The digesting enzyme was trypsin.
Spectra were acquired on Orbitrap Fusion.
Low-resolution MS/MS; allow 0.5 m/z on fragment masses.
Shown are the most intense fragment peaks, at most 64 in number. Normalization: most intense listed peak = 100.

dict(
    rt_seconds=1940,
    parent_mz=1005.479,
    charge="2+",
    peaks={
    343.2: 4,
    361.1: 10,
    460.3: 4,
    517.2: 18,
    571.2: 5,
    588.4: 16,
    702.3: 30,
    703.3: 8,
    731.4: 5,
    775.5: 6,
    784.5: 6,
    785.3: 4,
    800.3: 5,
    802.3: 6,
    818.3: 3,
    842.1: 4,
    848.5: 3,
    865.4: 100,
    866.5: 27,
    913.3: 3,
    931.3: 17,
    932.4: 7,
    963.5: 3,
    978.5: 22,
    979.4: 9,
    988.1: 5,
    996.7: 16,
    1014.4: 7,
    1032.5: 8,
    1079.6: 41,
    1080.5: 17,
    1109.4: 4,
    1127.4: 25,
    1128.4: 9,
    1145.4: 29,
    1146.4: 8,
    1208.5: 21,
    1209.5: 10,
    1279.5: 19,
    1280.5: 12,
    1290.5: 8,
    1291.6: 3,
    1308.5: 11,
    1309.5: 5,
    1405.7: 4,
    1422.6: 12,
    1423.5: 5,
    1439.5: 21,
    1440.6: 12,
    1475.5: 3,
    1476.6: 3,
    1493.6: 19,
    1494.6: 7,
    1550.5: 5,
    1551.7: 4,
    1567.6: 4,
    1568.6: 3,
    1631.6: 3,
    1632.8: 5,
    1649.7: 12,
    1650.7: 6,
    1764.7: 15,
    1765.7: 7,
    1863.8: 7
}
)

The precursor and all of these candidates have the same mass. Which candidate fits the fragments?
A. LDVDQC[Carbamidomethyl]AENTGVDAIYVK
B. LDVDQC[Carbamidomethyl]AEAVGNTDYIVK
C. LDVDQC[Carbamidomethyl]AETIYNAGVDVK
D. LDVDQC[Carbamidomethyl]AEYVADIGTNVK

LDVDQC[Carbamidomethyl]AETIYNAGVDVK (C).

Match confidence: firm, 99%
Explained peaks: 343.2 (y3-18) | 361.1 (y3) | 460.3 (y4) | 517.2 (y5) | 588.4 (y6) | 702.3 (y7) | 731.4 (b6) | 802.3 (b7) | 842.1 (y15^2) | 848.5 (y8-17) | 865.4 (y8) | 866.5 (y8 M+1) | 913.3 (b8-18) | 931.3 (b8) | 932.4 (b8 M+1) | 978.5 (y9) | 979.4 (y9 M+1) | 996.7 (prec-18^2) | 1014.4 (b9-18) | 1032.5 (b9) | 1079.6 (y10) | 1080.5 (y10 M+1) | 1127.4 (b10-18) | 1145.4 (b10) | 1146.4 (b10 M+1) | 1208.5 (y11) | 1209.5 (y11 M+1) | 1279.5 (y12) | 1280.5 (y12 M+1) | 1290.5 (b11-18) | 1308.5 (b11) | 1309.5 (b11 M+1) | 1405.7 (b12-17) | 1422.6 (b12) | 1423.5 (b12 M+1) | 1439.5 (y13) | 1440.6 (y13 M+1) | 1475.5 (b13-18) | 1493.6 (b13) | 1494.6 (b13 M+1) | 1550.5 (b14) | 1551.7 (b14 M+1) | 1567.6 (y14) | 1568.6 (y14 M+1) | 1631.6 (b15-18) | 1632.8 (b15-17) | 1649.7 (b15) | 1650.7 (b15 M+1) | 1764.7 (b16) | 1765.7 (b16 M+1) | 1863.8 (b17)